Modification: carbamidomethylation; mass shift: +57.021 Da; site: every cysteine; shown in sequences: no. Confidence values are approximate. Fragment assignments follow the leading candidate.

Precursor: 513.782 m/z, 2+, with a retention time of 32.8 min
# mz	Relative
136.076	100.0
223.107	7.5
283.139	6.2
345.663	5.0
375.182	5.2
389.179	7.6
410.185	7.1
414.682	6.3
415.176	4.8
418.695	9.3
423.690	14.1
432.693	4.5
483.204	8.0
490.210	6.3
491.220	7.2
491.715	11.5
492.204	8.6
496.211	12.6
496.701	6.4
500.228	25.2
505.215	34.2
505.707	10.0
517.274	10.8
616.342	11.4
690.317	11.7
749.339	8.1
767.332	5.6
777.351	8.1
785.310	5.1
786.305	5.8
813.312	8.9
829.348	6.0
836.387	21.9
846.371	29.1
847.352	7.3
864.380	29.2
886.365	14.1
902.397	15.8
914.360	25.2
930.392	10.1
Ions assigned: 517.274 y5 | 616.342 y6 +V
Ranking: {"[-17.0265]-QTVVVEVGGR": "60%", "none of these": "40%"}
Measured neutral mass: 1025.549 Da

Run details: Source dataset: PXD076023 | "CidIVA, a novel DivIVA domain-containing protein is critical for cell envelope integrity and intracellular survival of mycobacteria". Conditions of this sample: organism: Mycobacterium smegmatis; material: cell lysate immunoprecipitate; treatment: anti-FLAG pull-down; time: 12 h growth. Digest: trypsin. Instrument and fragmentation method: orbitrap, HCD.